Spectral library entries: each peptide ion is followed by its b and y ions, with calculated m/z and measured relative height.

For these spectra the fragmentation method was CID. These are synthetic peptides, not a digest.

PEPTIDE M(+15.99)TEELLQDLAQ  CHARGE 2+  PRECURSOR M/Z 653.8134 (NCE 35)
218.114; 20.04% "y2"
249.090; 2.42% "b2"
331.198; 5.21% "y3"
378.133; 3.87% "b3"
446.225; 54.59% "y4"
507.176; 14.40% "b4"
574.283; 81.25% "y5"
620.260; 46.19% "b5"
687.367; 53.42% "y6"
733.344; 77.39% "b6"
800.451; 13.20% "y7"
861.402; 72.02% "b7"
929.494; 5.02% "y8"
976.429; 14.48% "b8"
1058.536; 0.81% "y9"
1089.513; 43.07% "b9"
1159.584; 8.00% "y10"
1160.550; 100.00% "b10"

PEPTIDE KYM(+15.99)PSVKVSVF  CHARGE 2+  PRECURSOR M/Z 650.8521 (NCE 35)
265.155; 16.63% "y2"
290.179; 0.91% "y5(2+)"
292.166; 16.30% "b2"
312.147; 4.47% "b5(2+)"
352.187; 9.41% "y3"
383.229; 2.85% "y7(2+)"
431.755; 6.68% "y8(2+)"
439.201; 69.29% "b3"
451.255; 17.18% "y4"
475.262; 31.86% "b8(2+)"
505.273; 20.34% "y9(2+)"
518.778; 26.51% "b9(2+)"
536.254; 14.94% "b4"
568.313; 100.00% "b10(2+)"
579.350; 30.71% "y5"
586.805; 12.47% "y10(2+)"
623.286; 40.50% "b5"
678.419; 5.98% "y6"
722.354; 86.43% "b6"
765.451; 4.77% "y7"
850.449; 30.05% "b7"
862.503; 92.14% "y8"
949.518; 32.47% "b8"
1009.539; 23.46% "y9"
1036.550; 16.50% "b9"
1135.618; 4.60% "b10"
1172.602; 20.45% "y10"

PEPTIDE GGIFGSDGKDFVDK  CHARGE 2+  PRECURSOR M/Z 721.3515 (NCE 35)
228.134; 6.30% "b3"
262.140; 13.24% "y2"
361.208; 6.34% "y3"
375.203; 3.07% "b4"
410.203; 0.42% "b9(2+)"
432.224; 3.05% "b5"
462.227; 1.37% "y8(2+)"
505.743; 1.58% "y9(2+)"
508.277; 31.67% "y4"
519.256; 1.66% "b6"
534.254; 19.31% "y10(2+)"
541.251; 1.06% "b11(2+)"
590.785; 1.39% "b12(2+)"
607.788; 100.00% "y11(2+)"
623.304; 14.12% "y5"
634.283; 8.98% "b7"
648.299; 2.31% "b13(2+)"
664.330; 14.95% "y12(2+)"
691.305; 1.97% "b8"
692.841; 6.31% "y13(2+)"
751.398; 3.73% "y6"
808.420; 33.59% "y7"
819.400; 3.90% "b9"
923.447; 17.83% "y8"
934.427; 32.01% "b10"
1010.479; 26.00% "y9"
1067.500; 62.21% "y10"
1081.495; 11.90% "b11"
1180.563; 33.59% "b12"
1214.569; 27.17% "y11"
1295.590; 32.86% "b13"

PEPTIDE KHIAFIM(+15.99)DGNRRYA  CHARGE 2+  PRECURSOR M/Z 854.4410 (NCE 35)
253.118; 0.04% "y2"
266.161; 0.61% "b2"
379.245; 1.72% "b3"
409.219; 3.40% "y3"
426.210; 0.35% "y7(2+)"
429.239; 0.15% "b7(2+)"
450.282; 1.76% "b4"
515.263; 0.10% "b9(2+)"
556.269; 0.11% "y9(2+)"
565.320; 2.16% "y4"
572.284; 0.11% "b10(2+)"
597.351; 4.40% "b5"
629.803; 0.64% "y10(2+)"
650.335; 2.86% "b11(2+)"
665.322; 2.46% "y11(2+)"
679.363; 0.57% "y5"
710.435; 6.23% "b6"
721.864; 2.56% "y12(2+)"
728.385; 5.10% "b12(2+)"
736.385; 100.00% "y6"
790.394; 5.58% "y13(2+)"
809.917; 7.24% "b13(2+)"
851.412; 0.02% "y7"
857.470; 0.38% "b7"
972.497; 45.39% "b8"
998.447; 0.40% "y8"
1029.519; 0.96% "b9"
1111.531; 0.33% "y9"
1143.562; 0.57% "b10"
1258.600; 0.12% "y10"
1299.663; 1.13% "b11"
1329.637; 0.02% "y11"
1442.721; 0.08% "y12"
1455.764; 0.02% "b12"

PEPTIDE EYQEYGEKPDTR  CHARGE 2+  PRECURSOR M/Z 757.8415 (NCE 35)
276.167; 83.06% "y2"
293.113; 2.54% "b2"
373.196; 4.98% "y6(2+)"
421.172; 3.91% "b3"
483.238; 4.56% "y8(2+)"
488.246; 30.64% "y4"
514.222; 19.18% "b8(2+)"
547.759; 6.36% "y9(2+)"
550.214; 5.74% "b4"
611.789; 12.35% "y10(2+)"
616.341; 28.22% "y5"
620.262; 5.86% "b10(2+)"
693.320; 16.89% "y11(2+)"
713.278; 27.69% "b5"
745.384; 6.20% "y6"
770.299; 0.58% "b6"
802.405; 37.04% "y7"
899.342; 13.11% "b7"
965.469; 24.10% "y8"
1027.437; 5.36% "b8"
1094.511; 5.54% "y9"
1124.490; 3.59% "b9"
1222.570; 19.98% "y10"
1239.516; 100.00% "b10"
1340.564; 15.21% "b11"
1385.633; 1.05% "y11"

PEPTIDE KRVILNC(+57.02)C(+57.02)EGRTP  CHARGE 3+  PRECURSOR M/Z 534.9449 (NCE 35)
187.113; 3.11% "y3(2+)"
192.640; 0.64% "b3(2+)"
217.118; 5.75% "y2"
249.182; 3.23% "b4(2+)"
280.145; 1.37% "y5(2+)"
285.203; 5.42% "b2"
305.724; 6.88% "b5(2+)"
360.161; 18.93% "y6(2+)"
362.745; 9.54% "b6(2+)"
373.219; 12.49% "y3"
384.272; 8.82% "b3"
430.241; 78.68% "y4"
440.176; 53.74% "y7(2+)"
442.760; 36.97% "b7(2+)"
497.197; 65.60% "y8(2+)"
497.356; 65.60% "b4"
522.776; 78.07% "b8(2+)"
553.740; 3.32% "y9(2+)"
559.283; 82.54% "y5"
587.297; 32.26% "b9(2+)"
610.282; 39.69% "y10(2+)"
610.440; 39.69% "b5"
615.808; 9.37% "b10(2+)"
659.816; 9.40% "y11(2+)"
693.858; 15.43% "b11(2+)"
719.314; 87.02% "y6"
724.483; 39.34% "b6"
737.866; 100.00% "y12(2+)"
744.382; 58.68% "b12(2+)"
879.345; 26.62% "y7"
884.513; 6.03% "b7"
993.388; 3.79% "y8"
1044.544; 0.20% "b8"
1106.472; 0.71% "y9"
1173.587; 0.58% "b9"
1230.608; 0.29% "b10"

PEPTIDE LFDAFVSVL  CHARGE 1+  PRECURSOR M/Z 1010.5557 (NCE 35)
318.202; 1.16% "y3"
376.187; 0.84% "b3"
447.224; 5.04% "b4"
564.339; 5.68% "y5"
594.292; 9.23% "b5"
635.376; 2.86% "y6"
693.361; 41.82% "b6"
750.403; 14.40% "y7"
780.393; 18.49% "b7"
879.461; 100.00% "b8"
897.472; 10.91% "y8"

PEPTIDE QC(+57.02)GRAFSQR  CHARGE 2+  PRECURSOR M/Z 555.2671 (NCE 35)
175.119; 9.41% "y1"
269.143; 2.87% "y4(2+)"
287.132; 1.13% "b5(2+)"
289.096; 1.03% "b2"
303.178; 19.75% "y2"
346.118; 2.59% "b3"
382.712; 5.34% "y6(2+)"
390.210; 7.18% "y3"
404.182; 1.70% "b7(2+)"
411.222; 4.59% "y7(2+)"
468.211; 6.47% "b8(2+)"
491.238; 20.81% "y8(2+)"
502.219; 19.04% "b4"
537.278; 100.00% "y4"
573.256; 9.19% "b5"
608.315; 5.98% "y5"
720.325; 9.38% "b6"
764.416; 2.56% "y6"
807.357; 12.65% "b7"
821.438; 2.68% "y7"
935.415; 7.24% "b8"
981.468; 10.09% "y8"

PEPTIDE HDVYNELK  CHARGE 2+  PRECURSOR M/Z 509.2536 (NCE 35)
147.113; 2.45% "y1"
252.145; 0.18% "y4(2+)"
253.093; 36.79% "b2"
258.116; 0.78% "b4(2+)"
260.197; 41.24% "y2"
352.162; 11.63% "b3"
379.659; 3.84% "b6(2+)"
383.211; 0.09% "y6(2+)"
389.239; 1.90% "y3"
503.282; 4.03% "y4"
515.225; 2.83% "b4"
629.268; 7.11% "b5"
666.346; 24.72% "y5"
758.310; 100.00% "b6"
765.414; 64.89% "y6"
871.394; 32.35% "b7"
880.441; 57.71% "y7"

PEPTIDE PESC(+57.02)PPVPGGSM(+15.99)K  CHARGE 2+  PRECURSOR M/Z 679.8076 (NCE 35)
227.103; 5.69% "b2"
294.148; 1.82% "y2"
314.135; 4.96% "b3"
346.176; 0.07% "y7(2+)"
381.180; 0.66% "y3"
438.202; 1.22% "y4"
443.229; 6.64% "y9(2+)"
474.165; 25.61% "b4"
495.223; 2.28% "y5"
523.244; 2.96% "y10(2+)"
566.760; 1.13% "y11(2+)"
571.218; 3.45% "b5"
592.276; 100.00% "y6"
631.281; 0.57% "y12(2+)"
668.271; 0.61% "b6"
691.344; 1.16% "y7"
767.339; 67.87% "b7"
788.397; 9.98% "y8"
864.392; 1.23% "b8"
885.450; 84.38% "y9"
921.413; 0.81% "b9"
978.435; 0.93% "b10"
1045.480; 7.15% "y10"
1065.467; 1.02% "b11"
1132.513; 20.57% "y11"
1212.502; 1.57% "b12"
1261.555; 0.77% "y12"

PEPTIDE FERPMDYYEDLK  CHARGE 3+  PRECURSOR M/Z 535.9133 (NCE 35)
188.116; 1.47% "y3(2+)"
217.113; 1.35% "b3(2+)"
260.197; 53.86% "y2"
277.118; 18.31% "b2"
331.160; 10.78% "b5(2+)"
334.169; 14.04% "y5(2+)"
375.224; 11.21% "y3"
388.673; 40.62% "b6(2+)"
415.700; 22.38% "y6(2+)"
433.219; 16.26% "b3"
470.205; 64.79% "b7(2+)"
473.214; 5.76% "y7(2+)"
504.266; 54.59% "y4"
530.272; 15.58% "b4"
538.734; 0.20% "y8(2+)"
551.737; 36.65% "b8(2+)"
587.260; 8.31% "y9(2+)"
616.258; 15.50% "b9(2+)"
661.313; 9.80% "b5"
665.311; 100.00% "y10(2+)"
667.330; 75.05% "y5"
673.772; 85.74% "b10(2+)"
729.832; 25.17% "y11(2+)"
730.314; 42.14% "b11(2+)"
776.340; 31.67% "b6"
830.393; 25.95% "y6"
939.403; 23.12% "b7"
945.420; 9.56% "y7"
1102.466; 3.15% "b8"
1173.513; 0.25% "y9"
1329.614; 0.12% "y10"
1346.536; 0.74% "b10"

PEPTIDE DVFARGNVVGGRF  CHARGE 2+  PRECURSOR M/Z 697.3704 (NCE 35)
215.103; 0.50% "b2"
322.187; 0.42% "y2"
362.171; 1.57% "b3"
379.209; 0.61% "y3"
380.690; 0.16% "b7(2+)"
403.219; 0.30% "y8(2+)"
430.225; 0.24% "b8(2+)"
433.208; 0.78% "b4"
436.230; 4.93% "y4"
479.759; 0.12% "b9(2+)"
481.270; 1.07% "y9(2+)"
508.270; 1.11% "b10(2+)"
516.789; 2.18% "y10(2+)"
535.299; 5.03% "y5"
589.309; 4.38% "b5"
590.323; 5.49% "y11(2+)"
614.831; 10.71% "b12(2+)"
634.367; 2.14% "y6"
639.857; 100.00% "y12(2+)"
646.331; 0.77% "b6"
748.410; 2.05% "y7"
760.374; 1.84% "b7"
805.432; 13.71% "y8"
859.442; 5.87% "b8"
958.510; 10.11% "b9"
961.533; 0.20% "y9"
1015.532; 8.34% "b10"
1032.570; 0.41% "y10"
1072.553; 2.05% "b11"
1179.638; 0.08% "y11"
1228.655; 0.34% "b12"
1278.707; 0.02% "y12"

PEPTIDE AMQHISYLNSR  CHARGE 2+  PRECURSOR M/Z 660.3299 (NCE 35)
203.085; 1.37% "b2"
262.151; 2.68% "y2"
291.147; 0.18% "b5(2+)"
331.143; 2.53% "b3"
370.190; 0.82% "y6(2+)"
376.194; 12.62% "y3"
416.195; 2.99% "b7(2+)"
468.202; 22.84% "b4"
489.278; 11.96% "y4"
495.262; 25.73% "y8(2+)"
559.291; 8.03% "y9(2+)"
573.274; 2.73% "b10(2+)"
581.286; 46.26% "b5"
652.341; 59.52% "y5"
668.318; 2.98% "b6"
739.373; 100.00% "y6"
831.382; 5.15% "b7"
852.457; 44.09% "y7"
944.466; 7.37% "b8"
989.516; 32.67% "y8"
1058.509; 8.84% "b9"
1117.575; 2.95% "y9"
1145.541; 2.70% "b10"
1248.615; 0.39% "y10"

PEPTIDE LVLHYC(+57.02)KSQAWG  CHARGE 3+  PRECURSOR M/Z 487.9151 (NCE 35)
213.160; 12.05% "b2"
232.155; 0.48% "b4(2+)"
262.119; 4.91% "y2"
313.687; 0.82% "b5(2+)"
326.244; 0.54% "b3"
333.156; 0.68% "y3"
418.690; 0.64% "y7(2+)"
457.749; 3.18% "b7(2+)"
461.214; 0.79% "y4"
463.303; 55.66% "b4"
500.221; 1.25% "y8(2+)"
501.266; 0.34% "b8(2+)"
548.246; 0.76% "y5"
565.295; 3.24% "b9(2+)"
568.751; 2.75% "y9(2+)"
600.813; 19.06% "b10(2+)"
625.293; 100.00% "y10(2+)"
626.366; 16.41% "b5"
674.827; 13.78% "y11(2+)"
676.341; 3.73% "y6"
693.853; 33.94% "b11(2+)"
786.397; 1.05% "b6"
836.372; 0.27% "y7"
914.492; 0.21% "b7"
999.435; 1.70% "y8"